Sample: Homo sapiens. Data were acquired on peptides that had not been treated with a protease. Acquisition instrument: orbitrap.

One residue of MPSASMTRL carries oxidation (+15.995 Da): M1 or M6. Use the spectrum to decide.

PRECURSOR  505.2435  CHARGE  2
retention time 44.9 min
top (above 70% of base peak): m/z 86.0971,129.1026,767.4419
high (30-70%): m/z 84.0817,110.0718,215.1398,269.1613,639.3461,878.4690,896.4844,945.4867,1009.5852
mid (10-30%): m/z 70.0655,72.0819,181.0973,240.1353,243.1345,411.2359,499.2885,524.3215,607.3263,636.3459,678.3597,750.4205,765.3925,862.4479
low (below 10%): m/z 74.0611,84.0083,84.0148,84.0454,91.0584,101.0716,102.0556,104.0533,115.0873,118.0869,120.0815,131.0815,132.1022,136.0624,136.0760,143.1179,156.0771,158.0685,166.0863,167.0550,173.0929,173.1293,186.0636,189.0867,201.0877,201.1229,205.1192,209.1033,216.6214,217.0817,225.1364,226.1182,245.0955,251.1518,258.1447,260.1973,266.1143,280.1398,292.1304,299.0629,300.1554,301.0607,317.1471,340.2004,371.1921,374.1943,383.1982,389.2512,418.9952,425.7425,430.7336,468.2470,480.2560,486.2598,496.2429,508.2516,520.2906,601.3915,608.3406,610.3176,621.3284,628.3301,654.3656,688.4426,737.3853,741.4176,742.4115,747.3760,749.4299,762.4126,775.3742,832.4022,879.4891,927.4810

So it is M1: M(+15.99)PSASMTRL. Looking at y6 at 678.3597, y7 at 765.3925 and y8 at 862.4479, the match is with M1, not with M6.

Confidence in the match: very high
Identified fragments:
70.0655  imm P
74.0611  imm T
86.0971  imm L/I
104.0533  imm M
132.1022  y1
181.0973  b2-CH4SO
245.0955  b2
374.1943  y7-H2O++
383.1982  y7++
389.2512  y3
496.2429  parent-H2O++
520.2906  y4
607.3263  y5
678.3597  y6
747.3760  y7-H2O
765.3925  y7
862.4479  y8